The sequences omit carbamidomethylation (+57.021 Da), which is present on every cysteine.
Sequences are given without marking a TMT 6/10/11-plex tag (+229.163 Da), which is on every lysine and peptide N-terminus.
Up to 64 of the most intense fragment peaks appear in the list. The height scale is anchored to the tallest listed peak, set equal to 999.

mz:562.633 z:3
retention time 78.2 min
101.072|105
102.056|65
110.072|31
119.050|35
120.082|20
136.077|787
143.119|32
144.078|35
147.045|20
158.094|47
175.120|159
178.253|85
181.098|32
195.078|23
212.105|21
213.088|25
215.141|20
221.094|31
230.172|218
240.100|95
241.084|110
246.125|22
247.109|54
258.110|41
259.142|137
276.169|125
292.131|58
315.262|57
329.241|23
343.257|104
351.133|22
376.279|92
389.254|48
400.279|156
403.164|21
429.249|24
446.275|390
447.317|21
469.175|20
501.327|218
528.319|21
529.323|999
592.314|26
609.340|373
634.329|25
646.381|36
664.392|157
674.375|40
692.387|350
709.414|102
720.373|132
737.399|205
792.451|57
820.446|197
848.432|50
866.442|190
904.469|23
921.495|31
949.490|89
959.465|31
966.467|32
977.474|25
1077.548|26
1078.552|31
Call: LGEYQEQYGITR
Match confidence: confident, 99%
Mods: only the fixed ones; Molecular formula: C72[13C]4H117N18[15N]O24; Monoisotopic mass: 1684.8623 Da; Share of listed intensity explained: 85%; Protein's organism: Desulfitobacterium hafniense; Precursor neutral mass: 1684.877 Da
Fragment annotation: b3 529.323, Imm-Y 136.077, y4 446.275, y5 609.340, b4 692.387, a3 501.327, cleaved tag 230.172, y6 737.399, b5 820.446, y7 866.442, y1 175.120, a4 664.392, b2 400.279, y2-17 259.142, y6-17 720.373, y2 276.169, Imm-Q 101.072, b1 343.257, int QE-18 240.100, b6 949.490, Imm-E 102.056, int YQ 292.131, a5 792.451, a1 315.262, y7-18 848.432, y3 389.254, y1-17 158.094, int QE 258.110, b4-18 674.375, a6 921.495, int YG 221.094, b7 isotope 1078.552, b7 1077.548, y5-17 592.314, y8-17 977.474, y4-17 429.249, int IT 215.141

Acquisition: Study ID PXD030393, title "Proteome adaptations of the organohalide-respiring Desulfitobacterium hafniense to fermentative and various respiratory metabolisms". Species: Desulfitobacterium hafniense DCB-2. Protease: trypsin. The instrument was Orbitrap Fusion Lumos, and the fragmentation method was HCD.